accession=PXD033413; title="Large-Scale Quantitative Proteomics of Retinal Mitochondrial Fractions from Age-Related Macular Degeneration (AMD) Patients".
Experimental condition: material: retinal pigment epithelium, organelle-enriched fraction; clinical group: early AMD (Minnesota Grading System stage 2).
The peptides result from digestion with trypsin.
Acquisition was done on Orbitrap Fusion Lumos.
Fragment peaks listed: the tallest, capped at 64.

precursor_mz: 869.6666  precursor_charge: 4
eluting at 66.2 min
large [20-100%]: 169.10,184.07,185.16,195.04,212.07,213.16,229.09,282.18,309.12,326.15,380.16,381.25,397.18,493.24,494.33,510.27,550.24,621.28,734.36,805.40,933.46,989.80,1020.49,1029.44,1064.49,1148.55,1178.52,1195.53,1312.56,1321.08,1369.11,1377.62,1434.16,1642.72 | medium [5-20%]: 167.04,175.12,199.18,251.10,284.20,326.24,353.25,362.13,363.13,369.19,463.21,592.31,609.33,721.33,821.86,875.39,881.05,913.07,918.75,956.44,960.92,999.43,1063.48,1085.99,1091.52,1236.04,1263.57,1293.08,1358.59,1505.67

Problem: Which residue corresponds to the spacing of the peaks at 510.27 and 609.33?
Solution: The gap amounts to 99.06; the matching residue is valine (V) at residue mass 99.07.

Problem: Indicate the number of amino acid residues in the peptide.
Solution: 32 amino acid residues.

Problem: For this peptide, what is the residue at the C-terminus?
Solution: Residue: arginine (R).

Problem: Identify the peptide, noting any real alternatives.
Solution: NNPAIVIIGNNGQIHYDHQNDGASQALASC[+57.0215]QR [99%]

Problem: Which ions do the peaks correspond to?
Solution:
169.10 → internal-PA
175.12 → y1
185.16 → internal-IV-CO
212.07 → b2-NH3
213.16 → internal-IV
229.09 → b2
282.18 → internal-PAI
284.20 → internal-AIV
309.12 → b3-NH3
326.15 → b3
326.24 → internal-IVI
369.19 → a4
380.16 → b4-NH3
381.25 → internal-PAIV
397.18 → b4
463.21 → y3
493.24 → b5-NH3
494.33 → internal-PAIVI
510.27 → b5
550.24 → y4
592.31 → b6-NH3
609.33 → b6
621.28 → y5
734.36 → y6
805.40 → y7
821.86 → y15++
881.05 → y24+++
918.75 → y25+++
933.46 → y8
956.44 → y26+++
960.92 → y17++
1020.49 → y9
1029.44 → y18++
1085.99 → y19++
1091.52 → y10
1148.55 → y11
1178.52 → y21++
1263.57 → y12
1312.56 → y24-NH3++
1321.08 → y24++
1369.11 → y25-NH3++
1377.62 → y13
1434.16 → y26++
1505.67 → y14
1642.72 → y15

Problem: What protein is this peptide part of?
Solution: Protein ERGIC-53 (LMAN1, P49257), residues 161 to 192.

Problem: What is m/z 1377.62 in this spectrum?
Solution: m/z 1377.62 is assigned as y13, that is, the last 13 residues (NDGASQALASCQR), charge 1+.

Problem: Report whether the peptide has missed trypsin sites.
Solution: None were missed.

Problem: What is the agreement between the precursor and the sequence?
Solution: With a calculated m/z of 869.6685, the error comes to -2.1 ppm.